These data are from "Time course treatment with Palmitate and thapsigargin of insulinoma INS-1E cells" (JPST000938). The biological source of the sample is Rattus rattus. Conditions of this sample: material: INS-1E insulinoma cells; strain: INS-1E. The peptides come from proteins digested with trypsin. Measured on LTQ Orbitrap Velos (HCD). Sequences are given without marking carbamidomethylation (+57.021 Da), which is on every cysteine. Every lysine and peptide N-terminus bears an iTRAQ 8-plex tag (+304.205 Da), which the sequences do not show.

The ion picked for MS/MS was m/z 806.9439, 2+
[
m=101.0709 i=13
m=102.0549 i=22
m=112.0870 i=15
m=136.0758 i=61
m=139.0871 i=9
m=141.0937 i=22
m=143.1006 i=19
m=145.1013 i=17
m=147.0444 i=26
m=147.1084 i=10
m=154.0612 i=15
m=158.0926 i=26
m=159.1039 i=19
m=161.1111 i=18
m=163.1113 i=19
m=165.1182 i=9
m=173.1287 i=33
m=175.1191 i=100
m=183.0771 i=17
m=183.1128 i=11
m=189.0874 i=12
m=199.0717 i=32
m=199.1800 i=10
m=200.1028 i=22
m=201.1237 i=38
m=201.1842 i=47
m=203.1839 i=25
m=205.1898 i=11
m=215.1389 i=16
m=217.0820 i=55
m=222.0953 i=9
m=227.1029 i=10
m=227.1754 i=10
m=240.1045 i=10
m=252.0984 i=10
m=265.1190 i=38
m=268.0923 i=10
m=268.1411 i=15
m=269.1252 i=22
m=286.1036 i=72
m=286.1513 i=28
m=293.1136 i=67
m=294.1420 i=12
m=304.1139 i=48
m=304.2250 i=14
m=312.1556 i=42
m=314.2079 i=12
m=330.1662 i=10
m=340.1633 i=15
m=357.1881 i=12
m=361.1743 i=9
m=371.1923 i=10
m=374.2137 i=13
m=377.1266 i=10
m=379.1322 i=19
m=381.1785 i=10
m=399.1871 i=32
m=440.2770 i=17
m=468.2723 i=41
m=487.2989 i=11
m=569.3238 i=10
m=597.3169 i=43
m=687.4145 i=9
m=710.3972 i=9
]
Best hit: YEISESLLAQR
Conf.: 0.99
Modified residues: only the fixed ones
Formula: C64[13C]7H117N18[15N]O23
Theoretical neutral mass: 1611.8775 Da
Precursor mass error: -2.6 ppm
Explained intensity: 42%
Backbone bonds with an ion: 7 of 10
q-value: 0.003
Source protein: Synaptotagmin-like protein 4 (Sytl4, Q8VHQ7)
Neutral mass: 1611.873 Da
Order not fixed by the main ion series: S4-E5, S6-L7, A9-Q10
Peak labels:
175.1191	y1
286.1036	internal SES-H2O
136.0758	immonium Y
304.1139	internal SES
597.3169	b2
312.1556	internal EIS-H2O
468.2723	b1
286.1513	y2-NH3
158.0926	y1-NH3
102.0549	immonium E
440.2770	a1
112.0870	immonium R-NH3
374.2137	y3
101.0709	immonium Q
314.2079	internal SLL
357.1881	y3-NH3
487.2989	y4
569.3238	a2
330.1662	internal EIS
687.4145	y6
710.3972	b3